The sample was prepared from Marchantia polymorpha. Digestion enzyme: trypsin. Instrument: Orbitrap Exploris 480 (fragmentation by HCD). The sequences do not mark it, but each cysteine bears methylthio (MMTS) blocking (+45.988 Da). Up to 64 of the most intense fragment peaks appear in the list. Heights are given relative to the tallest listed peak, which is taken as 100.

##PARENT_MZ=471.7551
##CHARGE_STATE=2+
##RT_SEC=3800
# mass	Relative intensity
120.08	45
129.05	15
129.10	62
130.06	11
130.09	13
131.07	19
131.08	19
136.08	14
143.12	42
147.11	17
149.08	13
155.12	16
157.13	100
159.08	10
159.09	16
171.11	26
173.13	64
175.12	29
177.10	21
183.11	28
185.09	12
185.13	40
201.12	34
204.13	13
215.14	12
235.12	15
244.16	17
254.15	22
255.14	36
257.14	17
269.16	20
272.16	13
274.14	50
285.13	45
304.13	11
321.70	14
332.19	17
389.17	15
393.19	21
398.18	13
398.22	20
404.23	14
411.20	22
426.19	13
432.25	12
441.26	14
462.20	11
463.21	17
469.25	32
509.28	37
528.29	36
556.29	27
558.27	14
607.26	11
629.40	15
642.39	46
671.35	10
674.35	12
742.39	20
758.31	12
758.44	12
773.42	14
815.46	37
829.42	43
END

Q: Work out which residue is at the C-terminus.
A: A = alanine.

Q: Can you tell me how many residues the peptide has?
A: 9 residues in total.

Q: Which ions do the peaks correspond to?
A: 274.14 (y3), 411.20 (y4), 558.27 (y5), 671.35 (y6), 742.39 (y7), 829.42 (y8), 201.12 (b2), 272.16 (b3), 159.08 (y2-18), 393.19 (y4-18), 183.11 (b2-18), 254.15 (b3-18), 173.13 (a2), 244.16 (a3), 398.22 (internal IFH), 469.25 (internal AIFH), 120.08 (immonium F)

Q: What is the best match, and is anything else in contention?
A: LSAIFHPSA
Probability correct: 99%

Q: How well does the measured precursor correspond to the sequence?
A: That is an error of -1.5 ppm, since the calculated m/z is 471.7558.

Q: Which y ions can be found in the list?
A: y3, y4, y5, y6, y7 and y8.

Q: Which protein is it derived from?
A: Uncharacterized protein (AXG93_3751s1060, A0A176W0X1), residues 112 to 120.

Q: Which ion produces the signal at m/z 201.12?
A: The ion b2 accounts for m/z 201.12: the first 2 residues (LS), charge 1+.